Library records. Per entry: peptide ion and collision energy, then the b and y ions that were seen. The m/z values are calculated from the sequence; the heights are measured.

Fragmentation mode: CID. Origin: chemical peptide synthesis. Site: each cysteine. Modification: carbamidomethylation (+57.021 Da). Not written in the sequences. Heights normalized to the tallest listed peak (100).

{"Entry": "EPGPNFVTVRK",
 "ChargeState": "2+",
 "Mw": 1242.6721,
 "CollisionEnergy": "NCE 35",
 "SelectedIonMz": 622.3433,
 "msms": [[227.103, 1, "b2"], [284.124, 1, "b3"], [303.214, 5, "y2"], [375.237, 2, "y6^2+"], [402.282, 3, "y3"], [432.259, 2, "y7^2+"], [480.785, 3, "y8^2+"], [503.330, 14, "y4"], [509.296, 44, "y9^2+"], [549.291, 6, "b10^2+"], [557.822, 100, "y10^2+"], [602.398, 10, "y5"], [642.288, 1, "b6"], [741.357, 1, "b7"], [749.467, 6, "y6"], [842.404, 1, "b8"], [863.510, 1, "y7"], [941.473, 1, "b9"], [960.562, 2, "y8"], [1017.584, 2, "y9"], [1097.574, 5, "b10"], [1114.637, 1, "y10"]]}

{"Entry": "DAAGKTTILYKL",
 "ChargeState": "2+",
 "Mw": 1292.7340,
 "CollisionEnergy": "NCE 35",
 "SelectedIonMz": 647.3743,
 "msms": [[187.071, 2, "b2"], [258.108, 2, "b3"], [260.197, 12, "y2"], [272.640, 1, "b6^2+"], [315.130, 3, "b4"], [323.164, 1, "b7^2+"], [375.742, 1, "y6^2+"], [379.706, 1, "b8^2+"], [423.260, 12, "y3"], [426.265, 2, "y7^2+"], [436.248, 1, "b9^2+"], [443.225, 4, "b5"], [490.313, 4, "y8^2+"], [517.779, 8, "b10^2+"], [518.824, 11, "y9^2+"], [536.344, 14, "y4"], [544.273, 5, "b6"], [554.342, 54, "y10^2+"], [581.827, 100, "b11^2+"], [589.861, 41, "y11^2+"], [649.428, 1, "y5"], [750.476, 6, "y6"], [758.404, 11, "b8"], [851.524, 15, "y7"], [871.488, 20, "b9"], [979.619, 4, "y8"], [1034.552, 43, "b10"], [1036.640, 6, "y9"], [1107.677, 4, "y10"], [1162.647, 3, "b11"], [1178.714, 1, "y11"]]}

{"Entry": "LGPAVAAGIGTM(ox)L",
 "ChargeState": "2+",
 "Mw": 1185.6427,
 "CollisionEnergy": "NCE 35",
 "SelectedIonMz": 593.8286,
 "msms": [[268.166, 1, "b3"], [279.137, 8, "y2"], [339.203, 6, "b4"], [380.185, 3, "y3"], [437.206, 59, "y4"], [438.271, 43, "b5"], [509.308, 19, "b6"], [550.291, 9, "y5"], [580.345, 21, "b7"], [607.312, 23, "y6"], [637.367, 4, "b8"], [678.349, 22, "y7"], [749.386, 42, "y8"], [750.451, 100, "b9"], [807.472, 5, "b10"], [848.455, 10, "y9"], [908.520, 7, "b11"], [919.492, 1, "y10"], [1016.544, 1, "y11"], [1055.555, 8, "b12"], [1073.566, 1, "y12"]]}

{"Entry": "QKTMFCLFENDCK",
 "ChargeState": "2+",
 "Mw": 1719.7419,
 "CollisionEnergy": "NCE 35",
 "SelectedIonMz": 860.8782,
 "msms": [[257.161, 1, "b2"], [307.143, 100, "y2"], [358.208, 4, "b3"], [422.170, 12, "y3"], [455.220, 3, "b7^2+"], [463.208, 1, "y7^2+"], [489.249, 10, "b4"], [536.213, 39, "y4"], [543.223, 5, "y8^2+"], [593.275, 1, "b9^2+"], [616.757, 4, "y9^2+"], [636.317, 6, "b5"], [650.297, 2, "b10^2+"], [665.256, 37, "y5"], [682.278, 5, "y10^2+"], [707.810, 7, "b11^2+"], [732.801, 14, "y11^2+"], [787.825, 32, "b12^2+"], [796.348, 40, "b6"], [796.849, 40, "y12^2+"], [812.324, 58, "y6"], [909.432, 12, "b7"], [925.408, 30, "y7"], [1056.500, 15, "b8"], [1085.439, 56, "y8"], [1185.543, 12, "b9"], [1232.507, 47, "y9"], [1299.586, 7, "b10"], [1363.548, 25, "y10"], [1414.613, 64, "b11"], [1464.596, 62, "y11"], [1574.644, 5, "b12"], [1592.691, 1, "y12"]]}

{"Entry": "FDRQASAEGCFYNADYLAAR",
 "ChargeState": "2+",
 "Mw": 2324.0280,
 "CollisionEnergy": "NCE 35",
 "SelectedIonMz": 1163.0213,
 "msms": [[419.204, 2, "b3"], [430.277, 1, "y4"], [547.262, 1, "b4"], [593.341, 53, "y5"], [602.293, 1, "y10^2+"], [618.299, 3, "b5"], [682.309, 1, "y11^2+"], [705.331, 1, "b6"], [708.367, 4, "y6"], [773.823, 2, "b13^2+"], [775.341, 2, "y13^2+"], [776.369, 2, "b7"], [779.405, 10, "y7"], [809.341, 1, "b14^2+"], [810.859, 1, "y14^2+"], [854.375, 1, "y15^2+"], [866.855, 1, "b15^2+"], [889.894, 1, "y16^2+"], [893.448, 6, "y8"], [905.411, 20, "b8"], [948.386, 1, "b16^2+"], [953.923, 1, "y17^2+"], [962.433, 1, "b9"], [1004.928, 1, "b17^2+"], [1031.974, 100, "y18^2+"], [1040.447, 1, "b18^2+"], [1056.511, 5, "y9"], [1075.965, 1, "b19^2+"], [1089.487, 1, "y19^2+"], [1203.579, 1, "y10"], [1269.532, 2, "b11"], [1363.610, 1, "y11"], [1420.631, 22, "y12"], [1432.595, 6, "b12"], [1546.638, 3, "b13"], [1549.674, 2, "y13"], [1617.675, 2, "b14"], [1620.711, 3, "y14"], [1707.743, 5, "y15"], [1732.702, 44, "b15"], [1778.780, 2, "y16"], [1895.765, 2, "b16"], [1906.839, 2, "y17"]]}

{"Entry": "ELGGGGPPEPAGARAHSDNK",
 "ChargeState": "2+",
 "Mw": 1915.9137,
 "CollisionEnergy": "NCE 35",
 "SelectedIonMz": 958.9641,
 "msms": [[261.156, 1, "y2"], [300.155, 1, "b3"], [357.177, 1, "b4"], [376.183, 3, "y3"], [414.198, 1, "b5"], [463.215, 14, "y4"], [471.220, 2, "b6"], [562.284, 3, "y11^2+"], [568.273, 1, "b7"], [600.274, 9, "y5"], [623.812, 1, "b14^2+"], [626.805, 1, "y12^2+"], [665.325, 3, "b8"], [671.311, 9, "y6"], [675.331, 4, "y13^2+"], [723.858, 54, "y14^2+"], [727.860, 7, "b16^2+"], [752.369, 17, "y15^2+"], [771.376, 7, "b17^2+"], [780.879, 12, "y16^2+"], [794.368, 22, "b9"], [809.390, 18, "y17^2+"], [827.412, 14, "y7"], [828.890, 69, "b18^2+"], [837.901, 45, "y18^2+"], [885.911, 66, "b19^2+"], [891.421, 1, "b10"], [898.449, 6, "y8"], [955.470, 1, "y9"], [962.458, 1, "b11"], [1019.479, 2, "b12"], [1026.508, 3, "y10"], [1090.516, 5, "b13"], [1123.560, 100, "y11"], [1246.617, 10, "b14"], [1252.603, 3, "y12"], [1317.655, 10, "b15"], [1349.656, 9, "y13"], [1446.708, 6, "y14"], [1454.714, 20, "b16"], [1503.730, 1, "y15"], [1541.745, 3, "b17"], [1560.751, 1, "y16"], [1656.772, 38, "b18"], [1674.794, 1, "y18"], [1770.815, 1, "b19"]]}

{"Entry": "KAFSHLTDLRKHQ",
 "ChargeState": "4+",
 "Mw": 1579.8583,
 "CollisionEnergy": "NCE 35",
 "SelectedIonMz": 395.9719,
 "msms": [[138.082, 1, "y3^3+"], [147.076, 32, "y1"], [174.108, 1, "b3^2+"], [190.115, 1, "y4^3+"], [191.104, 1, "b5^3+"], [200.139, 1, "b2"], [206.619, 1, "y3^2+"], [228.799, 1, "b6^3+"], [262.482, 1, "b7^3+"], [266.152, 1, "y6^3+"], [284.135, 3, "y2"], [286.153, 1, "b5^2+"], [338.519, 1, "b9^3+"], [341.211, 100, "y5^2+"], [342.695, 7, "b6^2+"], [347.208, 2, "b3"], [383.216, 5, "y9^3+"], [390.552, 2, "b10^3+"], [398.725, 1, "y6^2+"], [412.227, 1, "y10^3+"], [412.230, 1, "y3"], [433.251, 5, "b11^3+"], [434.240, 1, "b4"], [449.249, 3, "y7^2+"], [450.732, 41, "b8^2+"], [461.249, 2, "y11^3+"], [478.937, 7, "b12^3+"], [484.928, 10, "y12^3+"], [505.791, 5, "y8^2+"], [507.274, 8, "b9^2+"], [568.331, 1, "y4"], [571.299, 2, "b5"], [574.320, 1, "y9^2+"], [617.836, 1, "y10^2+"], [684.383, 1, "b6"], [785.430, 1, "b7"], [796.442, 1, "y6"], [900.457, 1, "b8"]]}

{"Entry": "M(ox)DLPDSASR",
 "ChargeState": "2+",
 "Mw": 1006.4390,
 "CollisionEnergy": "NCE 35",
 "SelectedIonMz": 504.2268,
 "msms": [[175.119, 1, "y1"], [262.151, 3, "y2"], [263.070, 27, "b2"], [268.127, 1, "y5^2+"], [316.654, 4, "y6^2+"], [333.188, 1, "y3"], [373.196, 2, "y7^2+"], [376.154, 53, "b3"], [420.220, 4, "y4"], [430.709, 1, "y8^2+"], [535.247, 2, "y5"], [588.233, 2, "b5"], [632.300, 100, "y6"], [675.265, 1, "b6"], [745.384, 11, "y7"], [746.303, 6, "b7"], [833.335, 1, "b8"], [860.411, 2, "y8"]]}